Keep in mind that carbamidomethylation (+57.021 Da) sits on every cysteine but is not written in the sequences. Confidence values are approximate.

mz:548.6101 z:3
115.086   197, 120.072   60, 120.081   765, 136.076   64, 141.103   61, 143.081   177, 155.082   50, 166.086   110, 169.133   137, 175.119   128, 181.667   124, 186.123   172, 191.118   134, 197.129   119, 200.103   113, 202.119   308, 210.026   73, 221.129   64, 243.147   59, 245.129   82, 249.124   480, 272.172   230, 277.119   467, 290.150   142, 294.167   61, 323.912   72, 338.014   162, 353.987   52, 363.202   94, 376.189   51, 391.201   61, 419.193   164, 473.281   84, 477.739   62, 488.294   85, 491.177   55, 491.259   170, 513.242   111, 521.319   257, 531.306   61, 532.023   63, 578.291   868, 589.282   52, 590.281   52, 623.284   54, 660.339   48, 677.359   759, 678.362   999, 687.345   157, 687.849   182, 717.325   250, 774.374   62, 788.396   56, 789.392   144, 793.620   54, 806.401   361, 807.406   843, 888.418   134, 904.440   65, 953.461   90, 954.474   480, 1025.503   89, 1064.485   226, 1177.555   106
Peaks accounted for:
m/z 1064.485: y9
m/z 115.086: a2
m/z 687.849: y12^2 isotope
m/z 143.081: b2
m/z 687.345: y12^2
m/z 200.103: b3
m/z 1177.555: y10
m/z 488.294: y4
m/z 904.440: y8
m/z 589.282: y10^2
Match: AAGAPVICETADQGRK 90%
Modifications: only the fixed ones; Theoretical neutral mass: 1642.8097 Da; Mass error: -0.7 ppm; Backbone bonds with an ion: 7 of 15; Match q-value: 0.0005; From protein: Probable endonuclease 4 (end, P9WQ13); Residues whose order the peaks leave open: P5-V6, E9-D12, Q13-K16

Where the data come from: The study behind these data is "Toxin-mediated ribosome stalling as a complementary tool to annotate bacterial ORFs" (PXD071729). The biological material was derived from Mycobacterium tuberculosis H37Rv. The proteins underwent trypsin digestion. Measurements were performed with Orbitrap Eclipse as the instrument.